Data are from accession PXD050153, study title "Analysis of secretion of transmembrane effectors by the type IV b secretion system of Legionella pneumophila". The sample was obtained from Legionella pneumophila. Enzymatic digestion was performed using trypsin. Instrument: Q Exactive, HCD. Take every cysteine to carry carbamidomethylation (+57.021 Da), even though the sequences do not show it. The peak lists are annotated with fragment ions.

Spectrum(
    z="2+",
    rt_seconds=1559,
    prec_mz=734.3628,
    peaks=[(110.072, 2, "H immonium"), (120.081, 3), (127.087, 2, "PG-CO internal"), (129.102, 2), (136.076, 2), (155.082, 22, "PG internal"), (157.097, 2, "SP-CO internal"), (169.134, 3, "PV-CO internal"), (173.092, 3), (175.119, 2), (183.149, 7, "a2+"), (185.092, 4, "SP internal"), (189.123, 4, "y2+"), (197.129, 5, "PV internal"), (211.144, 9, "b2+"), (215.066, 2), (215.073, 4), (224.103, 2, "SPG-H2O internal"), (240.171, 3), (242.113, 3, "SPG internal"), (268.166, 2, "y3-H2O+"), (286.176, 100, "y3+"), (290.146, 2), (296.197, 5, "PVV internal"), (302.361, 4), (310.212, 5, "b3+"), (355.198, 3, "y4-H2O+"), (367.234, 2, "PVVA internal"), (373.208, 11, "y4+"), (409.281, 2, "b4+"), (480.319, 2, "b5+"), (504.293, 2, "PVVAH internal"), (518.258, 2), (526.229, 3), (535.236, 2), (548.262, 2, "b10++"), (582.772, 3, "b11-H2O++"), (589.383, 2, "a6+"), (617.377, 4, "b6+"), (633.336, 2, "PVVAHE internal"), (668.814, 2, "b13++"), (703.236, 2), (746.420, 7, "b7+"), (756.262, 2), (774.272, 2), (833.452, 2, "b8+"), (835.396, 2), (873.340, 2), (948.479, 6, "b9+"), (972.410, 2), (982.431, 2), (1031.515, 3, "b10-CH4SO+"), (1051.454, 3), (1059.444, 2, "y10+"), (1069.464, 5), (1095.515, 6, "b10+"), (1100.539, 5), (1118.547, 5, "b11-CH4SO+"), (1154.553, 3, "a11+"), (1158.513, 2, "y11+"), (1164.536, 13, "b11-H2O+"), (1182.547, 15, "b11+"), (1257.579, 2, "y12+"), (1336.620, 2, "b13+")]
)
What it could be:
1) IPVVAHESDM[+15.9949]SPGL [99%]
Modifications: oxidation on M10
Precursor mass error: +2.4 ppm
Share of listed intensity explained: 83%
Bond coverage: 12 of 13
From protein: UDP-N-acetylglucosamine--N-acetylmuramyl-(pentapeptide) pyrophosphoryl-undecaprenol N-acetylglucosamine transferase (murG, Q5ZXC4)
Location: 116-129
Cleavage: one end was not made by the enzyme
Order not shown by the fragments: I1-P2